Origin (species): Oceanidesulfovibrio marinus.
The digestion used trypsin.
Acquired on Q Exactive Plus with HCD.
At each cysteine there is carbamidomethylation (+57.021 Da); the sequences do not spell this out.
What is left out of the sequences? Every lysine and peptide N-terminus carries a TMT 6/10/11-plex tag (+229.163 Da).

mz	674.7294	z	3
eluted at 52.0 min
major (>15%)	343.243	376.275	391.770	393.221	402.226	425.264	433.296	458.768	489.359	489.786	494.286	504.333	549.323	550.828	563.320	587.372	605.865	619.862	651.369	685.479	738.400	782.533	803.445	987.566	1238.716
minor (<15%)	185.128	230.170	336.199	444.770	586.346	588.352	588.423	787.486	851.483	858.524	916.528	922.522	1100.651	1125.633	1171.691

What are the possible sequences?
* STVATNIAIALSM[+15.9949]AGK (confidence 0.99)

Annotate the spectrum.
whole tag (230.170), y1 (376.275), y2 (433.296), y3 (504.333), y4-64 (587.372), b4 (588.352), y4 (651.369), y5 (738.400), y6-64 (787.486), b6 (803.445), y6 (851.483), y7-64 (858.524), b7 (916.528), y7 (922.522), b8 (987.566), b9 (1100.651), b10 (1171.691)
Likely interfering peptide: KFDEFLPPVIK (3+, m/z 674.09): y2 (489.359), y3 (588.423), y4 (685.479), y5 (782.533), b5 (1125.633), b6 (1238.716)